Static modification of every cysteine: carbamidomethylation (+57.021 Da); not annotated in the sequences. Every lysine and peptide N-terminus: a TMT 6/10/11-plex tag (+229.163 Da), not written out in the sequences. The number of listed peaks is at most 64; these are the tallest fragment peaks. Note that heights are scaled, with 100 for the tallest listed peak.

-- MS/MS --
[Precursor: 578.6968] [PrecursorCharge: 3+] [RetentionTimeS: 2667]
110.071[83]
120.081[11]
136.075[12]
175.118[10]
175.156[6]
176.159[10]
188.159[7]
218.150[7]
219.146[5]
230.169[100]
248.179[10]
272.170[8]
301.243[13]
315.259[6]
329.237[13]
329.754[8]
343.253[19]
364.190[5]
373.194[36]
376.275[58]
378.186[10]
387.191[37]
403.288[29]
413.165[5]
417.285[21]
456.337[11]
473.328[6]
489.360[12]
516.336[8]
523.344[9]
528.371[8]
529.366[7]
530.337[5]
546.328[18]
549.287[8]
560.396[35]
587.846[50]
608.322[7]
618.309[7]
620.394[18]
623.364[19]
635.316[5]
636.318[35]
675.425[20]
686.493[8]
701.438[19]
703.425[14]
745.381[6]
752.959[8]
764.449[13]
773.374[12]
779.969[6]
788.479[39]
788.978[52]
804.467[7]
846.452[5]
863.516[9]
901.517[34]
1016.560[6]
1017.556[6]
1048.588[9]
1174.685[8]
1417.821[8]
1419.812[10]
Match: VKFPEDALK
P(correct): 99%
Could also be: none close
Mods: only the fixed ones
Monoisotopic mass: 1733.0696 Da
Mass error: -0.6 ppm
Intensity explained: 40%
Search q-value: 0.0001
Protein match: Tudor domain-containing protein 7 (TDRD7, Q8NHU6)
Location: 371-379
Protein's organism: Homo sapiens
Neutral mass: 1733.069 Da
Ions assigned:
| m/z | ion |
|---|---|
| 120.081 | immonium F |
| 230.169 | intact tag |
| 301.243 | a1 |
| 329.237 | b1 |
| 376.275 | y1 |
| 413.165 | int PEDA |
| 417.285 | b3(2+) |
| 489.360 | y2 |
| 530.337 | b5(2+) |
| 560.396 | y3 |
| 587.846 | b6(2+) |
| 623.364 | b7(2+) |
| 675.425 | y4 |
| 686.493 | b2 |
| 703.425 | y8(2+) |
| 804.467 | y5 |
| 901.517 | y6 |
| 1048.588 | y7 |
| 1174.685 | b6 |

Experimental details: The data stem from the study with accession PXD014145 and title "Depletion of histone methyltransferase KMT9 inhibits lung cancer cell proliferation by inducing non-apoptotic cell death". The material is from Homo sapiens. Conditions of this sample: strain: A549; material: cells; time: 3 days after transfection; medium: DMEM with 10% fetal calf serum; mixed conditions: siControl and siKMT9alpha knock-down, 4 replicates each. Protease: trypsin. Acquisition: HCD on Q Exactive.